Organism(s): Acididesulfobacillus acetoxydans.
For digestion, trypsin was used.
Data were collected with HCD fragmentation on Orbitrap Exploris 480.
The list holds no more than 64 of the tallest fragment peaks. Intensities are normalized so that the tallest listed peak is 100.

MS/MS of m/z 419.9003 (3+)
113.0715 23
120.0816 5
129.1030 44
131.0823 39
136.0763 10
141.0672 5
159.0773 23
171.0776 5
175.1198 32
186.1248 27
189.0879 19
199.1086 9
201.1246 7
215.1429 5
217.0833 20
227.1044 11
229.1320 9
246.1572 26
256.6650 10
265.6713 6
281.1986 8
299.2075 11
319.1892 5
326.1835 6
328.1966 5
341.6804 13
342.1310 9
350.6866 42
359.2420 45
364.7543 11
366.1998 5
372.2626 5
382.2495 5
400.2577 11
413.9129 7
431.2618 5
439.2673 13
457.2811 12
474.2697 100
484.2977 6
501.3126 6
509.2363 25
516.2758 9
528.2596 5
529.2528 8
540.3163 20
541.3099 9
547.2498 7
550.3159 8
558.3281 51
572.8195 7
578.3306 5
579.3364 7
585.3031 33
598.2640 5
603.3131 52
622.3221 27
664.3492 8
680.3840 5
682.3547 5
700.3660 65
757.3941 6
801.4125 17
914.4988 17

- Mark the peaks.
  m/z 175.1198: y1+ +R
m/z 246.1572: y2+ +A
m/z 359.2420: y3+ +I
m/z 474.2697: y4+ +D
m/z 603.3131: y5+ +E
m/z 700.3660: y6+ +P
m/z 350.6866: y6++
m/z 801.4125: y7+ +T
m/z 914.4988: y8+ +L
m/z 550.3159: y10++ +GK
m/z 159.0773: b2+ +GT
m/z 457.2811: b5+ +GKL
m/z 558.3281: b6+ +T
m/z 328.1966: b7++ +P
m/z 229.1320: y2-NH3+
m/z 585.3031: y5-H2O+
m/z 682.3547: y6-H2O+
m/z 341.6804: y6-H2O++
m/z 541.3099: y10-H2O++
m/z 141.0672: b2-H2O+
m/z 326.1835: b4-H2O+
m/z 439.2673: b5-H2O+
m/z 540.3163: b6-H2O+
m/z 319.1892: b7-H2O++
m/z 131.0823: a2+
m/z 186.1248: GK internal
m/z 199.1086: TP internal
m/z 227.1044: PE internal
m/z 299.2075: GKL internal
m/z 342.1310: PED internal
m/z 400.2577: TGKL internal

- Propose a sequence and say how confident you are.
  {"GTGKLTPEDIAR": "high"}

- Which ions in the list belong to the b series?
  b2, b5, b6 and b7.